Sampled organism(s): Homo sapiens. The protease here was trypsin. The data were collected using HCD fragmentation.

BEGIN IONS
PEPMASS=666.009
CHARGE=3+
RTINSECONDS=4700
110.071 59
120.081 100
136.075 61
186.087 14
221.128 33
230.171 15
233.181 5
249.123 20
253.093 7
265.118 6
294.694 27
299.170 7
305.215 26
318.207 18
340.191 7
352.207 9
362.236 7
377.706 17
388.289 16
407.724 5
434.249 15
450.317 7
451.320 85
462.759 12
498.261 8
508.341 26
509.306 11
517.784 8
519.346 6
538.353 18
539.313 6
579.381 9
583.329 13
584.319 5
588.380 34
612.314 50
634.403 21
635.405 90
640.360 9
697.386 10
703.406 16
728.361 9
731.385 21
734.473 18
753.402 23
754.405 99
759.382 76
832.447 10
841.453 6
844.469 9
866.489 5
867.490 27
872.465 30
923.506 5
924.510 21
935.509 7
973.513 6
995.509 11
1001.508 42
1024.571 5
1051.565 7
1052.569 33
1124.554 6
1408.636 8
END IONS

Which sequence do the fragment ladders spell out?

The precursor, m/z 666.009 with charge state 3+, has neutral mass 1995.005 Da.

y series, C-terminal residue first, counted from water plus a proton (19.018):
y1 451.320: +432.302 = K(+304.21)
y2 588.380: +137.060 = H
y3 703.406: +115.026 = D
y4 832.447: +129.041 = E
y5 995.509: +163.062 = Y
y6 1124.554: +129.045 = E
From the final y ion to the full peptide (MH+): 871.46 = a gap that this step does not resolve

b series from the N-terminal end, starting value H+ (1.007):
b1 362.236: +361.229 = G with the terminal +304.21
b2 509.306: +147.070 = F
b3 612.314: +103.008 = C
b4 759.382: +147.068 = F
b5 872.465: +113.083 = L/I
b6 1001.508: +129.043 = E
b(n) 1408.636: +407.128 = a gap that this step does not resolve
From the last b ion to the whole peptide (MH+ - H2O): 569.37 = a gap consistent with H + K(+304.21)

(tmtpro)-GFCFLEYEDHK(tmtpro), calculated mass 1995.006 Da, is the peptide that was matched. These steps cannot tell L from I.

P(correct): 0.99
Fragment assignments: {"110.071": "Imm-H", "120.081": "Imm-F", "136.075": "Imm-Y", "253.093": "internal-DH", "294.694": "y2++", "305.215": "tag ion", "352.207": "y3++", "362.236": "b1", "407.724": "y4-H2O++", "451.320": "y1", "498.261": "y5++", "509.306": "b2", "584.319": "a3", "588.380": "y2", "612.314": "b3", "703.406": "y3", "731.385": "a4", "759.382": "b4", "832.447": "y4", "844.469": "a5", "872.465": "b5", "973.513": "a6", "995.509": "y5", "1001.508": "b6", "1124.554": "y6", "1408.636": "b9"}